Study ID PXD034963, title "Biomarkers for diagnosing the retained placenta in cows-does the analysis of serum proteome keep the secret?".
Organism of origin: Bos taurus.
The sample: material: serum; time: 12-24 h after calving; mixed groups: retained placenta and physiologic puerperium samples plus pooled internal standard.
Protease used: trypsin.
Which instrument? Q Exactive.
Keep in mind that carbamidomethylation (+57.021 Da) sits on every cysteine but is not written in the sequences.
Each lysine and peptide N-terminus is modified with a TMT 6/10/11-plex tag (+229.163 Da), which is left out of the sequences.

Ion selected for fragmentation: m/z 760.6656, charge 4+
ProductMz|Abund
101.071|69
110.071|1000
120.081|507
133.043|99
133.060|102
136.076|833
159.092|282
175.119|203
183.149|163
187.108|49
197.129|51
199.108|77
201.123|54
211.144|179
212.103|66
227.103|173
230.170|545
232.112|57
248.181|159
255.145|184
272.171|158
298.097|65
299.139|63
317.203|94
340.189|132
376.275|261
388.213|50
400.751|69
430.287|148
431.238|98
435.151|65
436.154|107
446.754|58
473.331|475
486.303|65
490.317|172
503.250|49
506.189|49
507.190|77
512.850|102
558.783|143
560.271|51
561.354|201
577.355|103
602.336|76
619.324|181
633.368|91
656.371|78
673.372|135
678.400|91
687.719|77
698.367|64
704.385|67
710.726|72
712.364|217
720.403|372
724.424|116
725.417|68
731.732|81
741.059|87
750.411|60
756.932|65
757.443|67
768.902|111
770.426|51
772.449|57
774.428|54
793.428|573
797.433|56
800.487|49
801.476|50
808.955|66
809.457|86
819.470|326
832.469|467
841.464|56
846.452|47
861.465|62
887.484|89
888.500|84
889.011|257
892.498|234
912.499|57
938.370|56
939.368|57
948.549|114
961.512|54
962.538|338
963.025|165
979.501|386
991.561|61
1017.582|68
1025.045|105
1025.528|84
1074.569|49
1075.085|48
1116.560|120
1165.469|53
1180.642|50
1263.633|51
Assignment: SLFTDVVAEKDLFHCVSFTLPR [99%]
Molecular formula: C134[13C]8H221N31[15N]2O38S
Calculated mass: 3038.6305 Da
Intensity explained: 53%
Bond coverage: 17 of 21
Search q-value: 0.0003
Source protein: Alpha-2-macroglobulin (A2M, Q7SIH1)
Position in protein: 72-93
Measured neutral mass: 3038.633 Da
Stretches of unproven order: A8-D11, T19-L20
Fragment ions:
- Imm-H, 110.071
- Imm-F, 120.081
- Imm-C(cam), 133.043
- y1, 175.119
- internal LP-CO, 183.149
- internal VS, 187.108
- internal LP, 211.144
- whole tag, 230.170
- y2-NH3, 255.145
- y2, 272.171
- internal HC, 298.097
- b1, 317.203
- b2, 430.287
- y4, 486.303
- y9 2+, 558.783
- b3, 577.355
- internal EKD, 602.336
- y5, 633.368
- internal AEKD, 673.372
- b4, 678.400
- b14 3+, 687.719
- y6, 720.403
- b15 3+, 741.059
- b5, 793.428
- y7, 819.470
- b11 2+, 832.469
- b12 2+, 889.011
- b6, 892.498
- b13 2+, 962.538
- y8, 979.501
- b7, 991.561
- y15 2+, 1025.045
- y16 2+, 1074.569
- y9, 1116.560
- y10, 1263.633